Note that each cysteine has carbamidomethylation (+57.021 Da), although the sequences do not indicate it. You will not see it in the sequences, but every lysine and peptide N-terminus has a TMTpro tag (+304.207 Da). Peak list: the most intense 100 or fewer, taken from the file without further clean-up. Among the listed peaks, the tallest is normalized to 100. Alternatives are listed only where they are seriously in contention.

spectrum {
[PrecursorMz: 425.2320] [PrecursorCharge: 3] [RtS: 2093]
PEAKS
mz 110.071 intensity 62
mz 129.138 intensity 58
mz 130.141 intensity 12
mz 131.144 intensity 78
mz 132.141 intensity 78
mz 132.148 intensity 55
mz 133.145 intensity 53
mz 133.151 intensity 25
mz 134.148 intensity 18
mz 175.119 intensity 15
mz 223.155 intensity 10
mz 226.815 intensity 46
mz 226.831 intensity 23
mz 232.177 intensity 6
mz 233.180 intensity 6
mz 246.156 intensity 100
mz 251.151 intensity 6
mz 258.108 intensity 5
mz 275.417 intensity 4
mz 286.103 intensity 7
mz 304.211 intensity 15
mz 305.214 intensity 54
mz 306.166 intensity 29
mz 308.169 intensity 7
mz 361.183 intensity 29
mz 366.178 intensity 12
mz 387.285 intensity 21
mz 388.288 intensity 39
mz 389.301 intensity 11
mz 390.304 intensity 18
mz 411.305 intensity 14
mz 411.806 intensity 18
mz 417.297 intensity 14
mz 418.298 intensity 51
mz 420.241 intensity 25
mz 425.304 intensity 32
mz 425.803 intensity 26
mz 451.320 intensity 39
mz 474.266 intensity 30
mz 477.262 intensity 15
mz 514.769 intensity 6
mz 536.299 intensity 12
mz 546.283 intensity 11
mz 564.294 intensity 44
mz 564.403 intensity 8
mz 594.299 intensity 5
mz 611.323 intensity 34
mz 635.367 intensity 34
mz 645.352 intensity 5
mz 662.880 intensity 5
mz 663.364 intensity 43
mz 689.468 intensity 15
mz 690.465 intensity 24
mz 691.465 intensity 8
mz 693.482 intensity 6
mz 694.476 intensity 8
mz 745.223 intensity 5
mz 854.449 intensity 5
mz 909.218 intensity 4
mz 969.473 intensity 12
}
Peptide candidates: {"N[Deamidated]GSVHIDAR": "99%"}
Molecular formula: C47[13C]7H89N15[15N]2O18
Mass error: -0.4 ppm
Share of listed intensity explained: 66%
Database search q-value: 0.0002
Identified fragments: y2+ = 246.156 | tag reporter = 131.144 | tag reporter = 132.141 | immonium H = 110.071 | tag reporter = 129.138 | tag reporter = 132.148 | tag ion = 305.214 | tag reporter = 133.145 | b3+ = 564.294 | b4+ = 663.364 | a4+ = 635.367 | y5+ = 611.323 | y4+ = 474.266 | y5++ = 306.166 | y3+ = 361.183 | tag reporter = 133.151 | b1+ = 420.241 | tag reporter = 134.148 | b2+ = 477.262 | y1+ = 175.119 | a3+ = 536.299 | HID internal = 366.178 | tag reporter = 130.141 | b3-H2O+ = 546.283 | HI-CO internal = 223.155 | b7++ = 514.769 | HI internal = 251.151 | y8+ = 854.449 | y5-NH3+ = 594.299 | b4-H2O+ = 645.352

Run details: Protein digestion was performed with trypsin. Measured on Orbitrap Fusion Lumos.